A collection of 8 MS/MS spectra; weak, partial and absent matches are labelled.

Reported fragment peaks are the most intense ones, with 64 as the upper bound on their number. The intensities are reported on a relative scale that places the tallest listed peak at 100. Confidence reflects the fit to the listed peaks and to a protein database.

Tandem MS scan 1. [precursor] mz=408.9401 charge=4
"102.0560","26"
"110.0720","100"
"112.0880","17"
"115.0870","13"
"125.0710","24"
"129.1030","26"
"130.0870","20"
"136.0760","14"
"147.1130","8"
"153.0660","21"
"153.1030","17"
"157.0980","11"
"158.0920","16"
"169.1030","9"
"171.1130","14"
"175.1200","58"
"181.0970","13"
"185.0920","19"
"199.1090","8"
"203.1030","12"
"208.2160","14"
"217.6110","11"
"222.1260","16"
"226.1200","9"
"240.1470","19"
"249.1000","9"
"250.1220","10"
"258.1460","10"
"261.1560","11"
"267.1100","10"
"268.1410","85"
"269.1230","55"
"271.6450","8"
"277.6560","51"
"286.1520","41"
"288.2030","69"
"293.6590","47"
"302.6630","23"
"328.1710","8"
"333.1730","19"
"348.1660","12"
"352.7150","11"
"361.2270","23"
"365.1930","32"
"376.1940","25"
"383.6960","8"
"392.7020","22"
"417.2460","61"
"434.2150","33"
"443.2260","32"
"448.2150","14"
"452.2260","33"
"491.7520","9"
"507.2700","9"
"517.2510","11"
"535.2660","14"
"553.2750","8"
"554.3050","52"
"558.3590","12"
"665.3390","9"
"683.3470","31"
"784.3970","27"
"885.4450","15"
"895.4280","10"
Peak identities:
ion	m/z
imm. H	110.0720
b2-H2O	268.1410
y2	288.2030
y3	417.2460
y1	175.1200
b2-NH3	269.1230
y4	554.3050
y4 2+	277.6560
b2	286.1520
b4-H2O	452.2260
y7 2+	443.2260
b3-H2O	365.1930
y5	683.3470
y6	784.3970
a1	102.0560
b7-H3PO4 2+	376.1940
y6 2+	392.7020
y5-H2O 2+	333.1730
internal PS	185.0920
imm. R-NH3	112.0880
y1-NH3	158.0920
y7	885.4450
internal PT-CO	171.1130
internal PT-H2O	181.0970
internal TT	203.1030
internal PS-CO	157.0980
internal EH	267.1100
y5-H2O	665.3390
y8 2+	491.7520
internal EH-H2O	249.1000
y8 3+	328.1710
y6-H2O 2+	383.6960
internal PT	199.1090
b5-H3PO4	553.2750
Match: ERPST(+79.97)PTTEHELR (toss-up); ERPS(+79.97)TPTTEHELR (long shot)
The site of the modification is ambiguous.

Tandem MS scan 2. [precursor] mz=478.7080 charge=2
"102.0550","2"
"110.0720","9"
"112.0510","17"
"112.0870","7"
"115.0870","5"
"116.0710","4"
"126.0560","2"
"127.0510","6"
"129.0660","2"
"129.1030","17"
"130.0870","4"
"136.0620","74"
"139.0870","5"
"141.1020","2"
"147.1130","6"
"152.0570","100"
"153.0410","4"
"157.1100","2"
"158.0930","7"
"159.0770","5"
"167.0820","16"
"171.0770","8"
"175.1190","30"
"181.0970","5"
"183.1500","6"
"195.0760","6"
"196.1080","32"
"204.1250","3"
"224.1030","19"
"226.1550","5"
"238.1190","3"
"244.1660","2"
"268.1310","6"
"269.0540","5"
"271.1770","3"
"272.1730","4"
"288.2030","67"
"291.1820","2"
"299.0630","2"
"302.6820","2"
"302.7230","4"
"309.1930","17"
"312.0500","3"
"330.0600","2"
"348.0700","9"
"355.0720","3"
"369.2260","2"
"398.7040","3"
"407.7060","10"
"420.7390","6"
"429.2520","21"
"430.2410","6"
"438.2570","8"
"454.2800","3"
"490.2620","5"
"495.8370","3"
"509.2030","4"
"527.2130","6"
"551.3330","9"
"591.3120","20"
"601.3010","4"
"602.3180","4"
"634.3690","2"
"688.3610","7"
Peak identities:
ion	m/z
y2	288.2030
y1	175.1190
y5	591.3120
b2-H3PO4	171.0770
imm. R-NH3	112.0870
y6	688.3610
y1-NH3	158.0930
b3-H3PO4	268.1310
y4	490.2620
b2	269.0540
y2-NH3	271.1770
y1-H2O	157.1100
Match: TS(+79.97)PTSDIR (very likely); T(+79.97)SPTSDIR (long shot)
The site of the modification is ambiguous.
Molecular formula: C35H62N11O18P

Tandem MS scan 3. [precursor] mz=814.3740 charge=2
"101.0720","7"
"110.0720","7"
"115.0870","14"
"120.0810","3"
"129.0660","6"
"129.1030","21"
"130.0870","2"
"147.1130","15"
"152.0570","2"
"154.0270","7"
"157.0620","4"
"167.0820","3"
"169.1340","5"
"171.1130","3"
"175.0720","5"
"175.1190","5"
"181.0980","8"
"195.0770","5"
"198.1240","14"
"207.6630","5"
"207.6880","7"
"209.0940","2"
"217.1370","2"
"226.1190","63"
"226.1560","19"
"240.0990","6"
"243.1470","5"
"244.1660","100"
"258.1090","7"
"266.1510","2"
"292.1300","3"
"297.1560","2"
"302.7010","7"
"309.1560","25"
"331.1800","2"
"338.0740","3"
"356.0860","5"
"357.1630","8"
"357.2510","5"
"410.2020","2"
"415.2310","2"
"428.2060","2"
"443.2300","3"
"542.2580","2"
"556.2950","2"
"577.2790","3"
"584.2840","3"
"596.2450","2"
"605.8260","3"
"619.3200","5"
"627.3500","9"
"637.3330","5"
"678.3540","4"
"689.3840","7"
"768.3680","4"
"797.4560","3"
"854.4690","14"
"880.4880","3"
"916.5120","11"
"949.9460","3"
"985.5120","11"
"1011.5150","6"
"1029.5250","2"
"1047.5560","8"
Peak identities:
ion	m/z
y2	244.1660
y1-H2O	129.1030
y2-H2O	226.1560
y1	147.1130
y10	916.5120
y11	1047.5560
internal PQM	357.1630
y7	689.3840
b3-H3PO4	258.1090
imm. Q	101.0720
b3	356.0860
y3	357.2510
b2	175.0720
y14-H3PO4 2+	678.3540
b2-H2O	157.0620
b3-H2O	338.0740
internal PQMGGI	584.2840
y1-NH3	130.0870
Match: SST(+79.97)PQMGGISGTSIPK (near certain)
Molecular formula: C64H111N18O27PS

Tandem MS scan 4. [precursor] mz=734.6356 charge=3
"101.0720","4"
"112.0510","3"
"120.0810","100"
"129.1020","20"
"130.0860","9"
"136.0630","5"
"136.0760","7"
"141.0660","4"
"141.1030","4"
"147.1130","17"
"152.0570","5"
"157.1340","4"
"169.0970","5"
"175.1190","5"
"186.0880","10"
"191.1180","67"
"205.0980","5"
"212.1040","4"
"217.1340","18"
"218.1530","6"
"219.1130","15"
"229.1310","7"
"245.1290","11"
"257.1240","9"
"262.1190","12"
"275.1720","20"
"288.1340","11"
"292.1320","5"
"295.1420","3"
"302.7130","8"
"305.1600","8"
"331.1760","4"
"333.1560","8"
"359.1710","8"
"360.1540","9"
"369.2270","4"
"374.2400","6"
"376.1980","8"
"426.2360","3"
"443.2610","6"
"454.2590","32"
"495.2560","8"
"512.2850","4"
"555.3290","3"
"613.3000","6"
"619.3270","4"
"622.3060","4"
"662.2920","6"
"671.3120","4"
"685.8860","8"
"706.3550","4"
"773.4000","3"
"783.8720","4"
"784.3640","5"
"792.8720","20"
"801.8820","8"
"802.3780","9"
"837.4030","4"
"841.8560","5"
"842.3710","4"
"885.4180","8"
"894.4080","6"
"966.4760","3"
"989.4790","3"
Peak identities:
ion	m/z
imm. F	120.0810
a2	191.1180
y3	275.1720
y1-H2O	129.1020
internal PF-CO	217.1340
y1	147.1130
b2	219.1130
y5-H2O 2+	262.1190
internal PF	245.1290
internal GGA	186.0880
y1-NH3	130.0860
internal PFD	360.1540
b4	333.1560
a4	305.1600
y5-H3PO4	443.2610
y4	374.2400
y2	218.1530
internal AP	169.0970
internal FG	205.0980
internal AP-CO	141.1030
imm. Q	101.0720
Match: AFGGAPFDGSDRSQTS(+79.97)S(+79.97)VGAK (long shot); AFGGAPFDGSDRSQT(+79.97)SS(+79.97)VGAK (long shot); AFGGAPFDGSDRS(+79.97)QTSS(+79.97)VGAK (long shot); AFGGAPFDGS(+79.97)DRSQTSS(+79.97)VGAK (long shot)
The site of the modification is ambiguous.

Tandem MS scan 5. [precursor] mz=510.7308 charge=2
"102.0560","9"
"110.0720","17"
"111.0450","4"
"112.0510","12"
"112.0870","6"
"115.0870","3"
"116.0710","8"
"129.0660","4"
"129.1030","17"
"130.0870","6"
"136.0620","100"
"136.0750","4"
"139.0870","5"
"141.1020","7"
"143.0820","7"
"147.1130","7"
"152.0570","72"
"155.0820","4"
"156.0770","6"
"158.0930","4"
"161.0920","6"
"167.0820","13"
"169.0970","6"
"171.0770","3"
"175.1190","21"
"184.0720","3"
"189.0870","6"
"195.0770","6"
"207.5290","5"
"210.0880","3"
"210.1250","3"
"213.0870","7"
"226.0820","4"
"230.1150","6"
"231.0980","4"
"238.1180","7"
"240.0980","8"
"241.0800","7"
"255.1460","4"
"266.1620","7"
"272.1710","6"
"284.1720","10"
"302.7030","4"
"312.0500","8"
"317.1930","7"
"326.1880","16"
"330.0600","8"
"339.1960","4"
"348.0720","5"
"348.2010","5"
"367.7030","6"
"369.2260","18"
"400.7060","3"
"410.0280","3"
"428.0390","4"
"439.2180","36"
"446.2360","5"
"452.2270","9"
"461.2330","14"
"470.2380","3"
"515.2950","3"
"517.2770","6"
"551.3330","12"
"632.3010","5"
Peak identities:
ion	m/z
y1-H2O	129.1030
imm. H	110.0720
y5	551.3330
y2	284.1720
y1	147.1130
y2-H2O	266.1620
y1-NH3	130.0870
a2	161.0920
y7-H3PO4 2+	367.7030
b2	189.0870
b2-H2O	171.0770
Match: STS(+79.97)NPAVHK (likely); S(+79.97)TSNPAVHK (long shot)
The site of the modification is ambiguous.

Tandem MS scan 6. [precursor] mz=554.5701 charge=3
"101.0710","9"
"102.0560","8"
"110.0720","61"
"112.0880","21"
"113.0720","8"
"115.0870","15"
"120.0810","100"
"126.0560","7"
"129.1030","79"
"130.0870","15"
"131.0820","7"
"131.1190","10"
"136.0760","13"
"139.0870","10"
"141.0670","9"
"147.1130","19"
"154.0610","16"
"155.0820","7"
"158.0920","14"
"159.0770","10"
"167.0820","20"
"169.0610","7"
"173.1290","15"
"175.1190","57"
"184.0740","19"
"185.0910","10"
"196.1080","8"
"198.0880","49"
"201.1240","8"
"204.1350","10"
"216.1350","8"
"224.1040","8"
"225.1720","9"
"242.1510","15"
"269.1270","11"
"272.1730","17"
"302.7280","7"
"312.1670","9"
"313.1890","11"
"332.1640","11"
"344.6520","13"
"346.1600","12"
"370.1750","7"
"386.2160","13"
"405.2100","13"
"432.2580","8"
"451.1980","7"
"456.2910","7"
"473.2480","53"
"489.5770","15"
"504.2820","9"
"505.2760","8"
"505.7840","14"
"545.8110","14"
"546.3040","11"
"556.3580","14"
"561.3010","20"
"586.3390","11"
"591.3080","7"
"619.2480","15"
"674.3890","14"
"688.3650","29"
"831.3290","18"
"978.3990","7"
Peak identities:
ion	m/z
imm. F	120.0810
y1	175.1190
y5	473.2480
imm. R-NH3	112.0880
b7-H3PO4	831.3290
b5-H3PO4	619.2480
y1-NH3	158.0920
imm. Y	136.0760
internal FISG	405.2100
y4	386.2160
y6	586.3390
y3-NH3	312.1670
b8-H3PO4	978.3990
Match: DRDYS(+79.97)PDFISGPGR (very likely)
Molecular formula: C68H101N20O27P

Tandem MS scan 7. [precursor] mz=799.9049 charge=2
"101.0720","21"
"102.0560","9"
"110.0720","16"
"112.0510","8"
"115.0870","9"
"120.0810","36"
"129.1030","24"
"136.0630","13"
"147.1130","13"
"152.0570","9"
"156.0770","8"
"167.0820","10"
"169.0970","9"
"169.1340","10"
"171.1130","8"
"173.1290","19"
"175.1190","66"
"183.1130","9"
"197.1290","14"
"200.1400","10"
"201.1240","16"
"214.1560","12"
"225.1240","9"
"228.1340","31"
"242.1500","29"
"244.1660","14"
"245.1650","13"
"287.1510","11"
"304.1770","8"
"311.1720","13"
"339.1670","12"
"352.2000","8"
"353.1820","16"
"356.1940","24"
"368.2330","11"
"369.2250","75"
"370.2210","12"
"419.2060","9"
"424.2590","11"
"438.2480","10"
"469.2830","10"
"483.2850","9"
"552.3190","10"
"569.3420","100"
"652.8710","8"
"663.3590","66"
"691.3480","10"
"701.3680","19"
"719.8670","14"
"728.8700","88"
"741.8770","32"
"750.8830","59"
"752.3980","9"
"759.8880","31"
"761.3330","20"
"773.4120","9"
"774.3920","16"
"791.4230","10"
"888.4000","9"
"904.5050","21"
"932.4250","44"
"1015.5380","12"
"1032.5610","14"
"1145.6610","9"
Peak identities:
ion	m/z
y3	369.2250
y1	175.1190
y6-H3PO4	663.3590
b3	228.1340
b4	356.1940
y8-H3PO4	904.5050
imm. Q	101.0720
y6	761.3330
y9-H3PO4	1032.5610
b4-NH3	339.1670
y7-H3PO4	791.4230
y4-H3PO4	438.2480
a3	200.1400
b5	469.2830
y3-NH3	352.2000
Match: GGIQIQLQPQS(+79.97)PPR (near certain)
Molecular formula: C66H112N21O23P

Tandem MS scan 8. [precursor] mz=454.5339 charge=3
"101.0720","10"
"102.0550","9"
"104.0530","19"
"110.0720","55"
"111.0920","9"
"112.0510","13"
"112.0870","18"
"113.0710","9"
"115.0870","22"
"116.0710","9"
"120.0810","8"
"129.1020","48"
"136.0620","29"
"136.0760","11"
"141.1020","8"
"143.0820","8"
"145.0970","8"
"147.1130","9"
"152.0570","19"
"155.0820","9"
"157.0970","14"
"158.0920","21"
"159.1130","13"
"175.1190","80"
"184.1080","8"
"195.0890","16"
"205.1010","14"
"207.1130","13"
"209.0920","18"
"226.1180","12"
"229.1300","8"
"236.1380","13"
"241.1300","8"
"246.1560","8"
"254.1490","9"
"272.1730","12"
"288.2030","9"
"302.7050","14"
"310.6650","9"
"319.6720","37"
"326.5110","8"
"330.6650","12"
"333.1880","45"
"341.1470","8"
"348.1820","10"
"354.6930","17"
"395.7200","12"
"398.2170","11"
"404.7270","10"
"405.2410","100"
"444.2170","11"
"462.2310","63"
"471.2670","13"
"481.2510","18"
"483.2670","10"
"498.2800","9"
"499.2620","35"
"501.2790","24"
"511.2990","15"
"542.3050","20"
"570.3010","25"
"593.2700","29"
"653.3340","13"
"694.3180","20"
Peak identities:
ion	m/z
y1	175.1190
y4	462.2310
y3	333.1880
b5-H3PO4	499.2620
y5	593.2700
b6-H3PO4	570.3010
y1-NH3	158.0920
y6	694.3180
imm. M	104.0530
imm. R-NH3	112.0870
y4-H2O	444.2170
b4-H3PO4	398.2170
imm. E	102.0550
y2-NH3	229.1300
b2-NH3	241.1300
y2	246.1560
Match: RTAS(+79.97)TATMESAR (toss-up); RTAST(+79.97)ATMESAR (long shot); RT(+79.97)ASTATMESAR (long shot)
The site of the modification is ambiguous.

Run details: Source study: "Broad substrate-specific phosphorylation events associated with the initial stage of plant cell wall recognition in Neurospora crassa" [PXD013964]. The sample originates from Neurospora crassa. Cleavage enzyme: trypsin. The spectra were recorded on Q Exactive.